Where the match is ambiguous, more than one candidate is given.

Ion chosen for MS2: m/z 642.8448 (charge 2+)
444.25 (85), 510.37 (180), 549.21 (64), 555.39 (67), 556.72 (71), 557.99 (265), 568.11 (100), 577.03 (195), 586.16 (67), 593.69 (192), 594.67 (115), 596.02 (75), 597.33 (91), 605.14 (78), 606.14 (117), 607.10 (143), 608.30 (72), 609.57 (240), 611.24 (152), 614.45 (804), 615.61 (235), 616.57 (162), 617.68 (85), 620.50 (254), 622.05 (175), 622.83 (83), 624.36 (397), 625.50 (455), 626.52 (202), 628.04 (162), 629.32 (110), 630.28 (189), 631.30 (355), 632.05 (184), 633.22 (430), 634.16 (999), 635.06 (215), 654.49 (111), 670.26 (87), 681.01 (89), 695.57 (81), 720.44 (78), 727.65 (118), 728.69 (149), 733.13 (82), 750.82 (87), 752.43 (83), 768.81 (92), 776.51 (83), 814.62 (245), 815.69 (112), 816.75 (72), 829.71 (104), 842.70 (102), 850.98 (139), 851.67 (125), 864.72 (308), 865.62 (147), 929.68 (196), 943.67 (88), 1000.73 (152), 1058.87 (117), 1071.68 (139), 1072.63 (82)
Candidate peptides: {"VANGESLPLEQK": "confident, 98%"}
Elemental formula: C55H93N15O20
Mass error: +2.3 ppm
Matched intensity: 26%
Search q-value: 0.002
Neutral mass: 1283.675 Da
Order not shown by the fragments: V1-N3, P8-K12
Explained peaks:
y5: 614.45
y6: 727.65
y7: 814.62
y8: 943.67
y9: 1000.73
b7-NH3: 654.49
p-H2O++: 634.16
y5 M+1: 615.61
y7 M+1: 815.69

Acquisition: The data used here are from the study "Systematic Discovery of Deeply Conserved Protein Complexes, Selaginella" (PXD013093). Derived from Selaginella moellendorffii. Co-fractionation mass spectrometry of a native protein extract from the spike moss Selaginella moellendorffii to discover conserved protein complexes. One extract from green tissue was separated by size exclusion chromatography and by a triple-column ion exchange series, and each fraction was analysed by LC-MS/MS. Sample conditions: run type: fraction series; material: green tissue; extract: native protein extract, size exclusion chromatography; fraction: SEC fraction 04. Protease: trypsin. The data come from Orbitrap Fusion Lumos. Fragment tolerance: 0.5 m/z.